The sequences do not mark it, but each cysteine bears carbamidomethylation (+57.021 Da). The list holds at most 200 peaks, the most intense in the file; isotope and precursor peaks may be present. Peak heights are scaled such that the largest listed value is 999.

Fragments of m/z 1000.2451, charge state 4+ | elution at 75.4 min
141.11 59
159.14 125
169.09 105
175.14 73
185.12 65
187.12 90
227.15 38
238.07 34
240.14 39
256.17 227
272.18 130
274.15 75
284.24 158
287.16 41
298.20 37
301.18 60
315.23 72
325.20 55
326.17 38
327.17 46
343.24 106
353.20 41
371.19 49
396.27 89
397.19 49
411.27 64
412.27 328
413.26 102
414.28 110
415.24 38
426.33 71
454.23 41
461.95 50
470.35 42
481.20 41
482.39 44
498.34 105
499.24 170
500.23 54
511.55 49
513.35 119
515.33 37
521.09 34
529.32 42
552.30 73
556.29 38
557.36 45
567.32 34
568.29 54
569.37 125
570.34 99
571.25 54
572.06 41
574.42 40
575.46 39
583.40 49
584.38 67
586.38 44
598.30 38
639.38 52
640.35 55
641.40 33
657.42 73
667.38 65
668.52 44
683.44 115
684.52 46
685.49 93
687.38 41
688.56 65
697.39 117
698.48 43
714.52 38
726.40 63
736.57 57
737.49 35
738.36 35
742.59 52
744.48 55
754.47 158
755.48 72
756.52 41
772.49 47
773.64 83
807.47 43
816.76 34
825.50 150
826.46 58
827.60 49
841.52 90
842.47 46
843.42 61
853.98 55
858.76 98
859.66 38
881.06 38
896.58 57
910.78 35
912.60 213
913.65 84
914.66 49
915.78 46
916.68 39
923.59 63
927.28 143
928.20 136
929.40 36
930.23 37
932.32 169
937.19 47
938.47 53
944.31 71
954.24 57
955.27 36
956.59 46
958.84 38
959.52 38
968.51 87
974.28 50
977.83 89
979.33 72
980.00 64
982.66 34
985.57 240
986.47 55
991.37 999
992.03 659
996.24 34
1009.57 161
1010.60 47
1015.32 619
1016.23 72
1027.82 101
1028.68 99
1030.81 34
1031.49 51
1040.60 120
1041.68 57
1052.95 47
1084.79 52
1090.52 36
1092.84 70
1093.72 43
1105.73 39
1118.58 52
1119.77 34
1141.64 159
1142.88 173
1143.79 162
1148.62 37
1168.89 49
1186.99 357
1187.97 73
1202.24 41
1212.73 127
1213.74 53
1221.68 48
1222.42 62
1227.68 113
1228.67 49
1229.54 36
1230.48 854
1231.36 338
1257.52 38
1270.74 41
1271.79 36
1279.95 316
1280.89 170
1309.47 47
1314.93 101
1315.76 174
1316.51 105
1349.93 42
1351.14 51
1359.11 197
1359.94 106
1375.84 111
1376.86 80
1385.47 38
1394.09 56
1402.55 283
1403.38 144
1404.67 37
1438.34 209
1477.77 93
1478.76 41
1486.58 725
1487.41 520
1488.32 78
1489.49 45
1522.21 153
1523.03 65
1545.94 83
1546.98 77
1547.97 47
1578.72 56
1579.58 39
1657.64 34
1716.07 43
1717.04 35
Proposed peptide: SVSPWQSALAPASSAVSSTETTHGIGIYATQSQQASHVR, probability 99%
Mods: none
Molecular formula: C171H269N51O60
Theoretical neutral mass: 3996.9566 Da
Precursor error: -1.3 ppm
Share of listed intensity explained: 42%
Bonds covered: 28 of 38
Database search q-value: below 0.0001
Organism: Toxoplasma gondii
Measured neutral mass: 3996.951 Da
Order taken from the database: S1-V2, S3-P4, Q6-S7, P11-A12, S14-A15, T19-T21, G24-I25, G26-I27, H37-V38
Peak labels: 175.14 -> y(1), 411.27 -> y(3), 498.34 -> y(4), 569.37 -> y(5), 697.39 -> y(6), 825.50 -> y(7), 912.60 -> y(8), 1040.60 -> y(9), 1141.64 -> y(10), 1212.73 -> y(11), 1375.84 -> y(12), 1545.94 -> y(14), 773.64 -> y(14)²⁺, 858.76 -> y(16)²⁺, 927.28 -> y(17)²⁺, 977.83 -> y(18)²⁺, 1142.88 -> y(21)²⁺, 1186.99 -> y(22)²⁺, 1230.48 -> y(23)²⁺, 1279.95 -> y(24)²⁺, 1359.11 -> y(26)²⁺, 1402.55 -> y(27)²⁺, 1486.58 -> y(29)²⁺, 991.37 -> y(29)³⁺, 1522.21 -> y(30)²⁺, 1015.32 -> y(30)³⁺, 187.12 -> b(2), 371.19 -> b(4), 557.36 -> b(5), 772.49 -> b(7), 843.42 -> b(8), 956.59 -> b(9), 169.09 -> b(2)-H2O, 754.47 -> b(7)-H2O, 1009.57 -> b(10)-H2O, 256.17 -> b(3)-H2O or y(2)-H2O, 343.24 -> a(4) or b(6)²⁺, 685.49 -> b(6) or b(14)²⁺, 698.48 -> y(6) 13C, 755.48 -> b(7)-H2O 13C, 913.65 -> y(8) 13C, 1010.60 -> b(10)-H2O 13C, 1041.68 -> y(9) 13C, 1213.74 -> y(11) 13C, 1376.86 -> y(12) 13C, 1546.98 -> y(14) 13C

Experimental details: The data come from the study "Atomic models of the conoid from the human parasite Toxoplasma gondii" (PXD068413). The sample under study is from Toxoplasma gondii. The digest was prepared with trypsin. Measurements were performed with Orbitrap Eclipse as the instrument. Fragment tolerance: 0.5 m/z.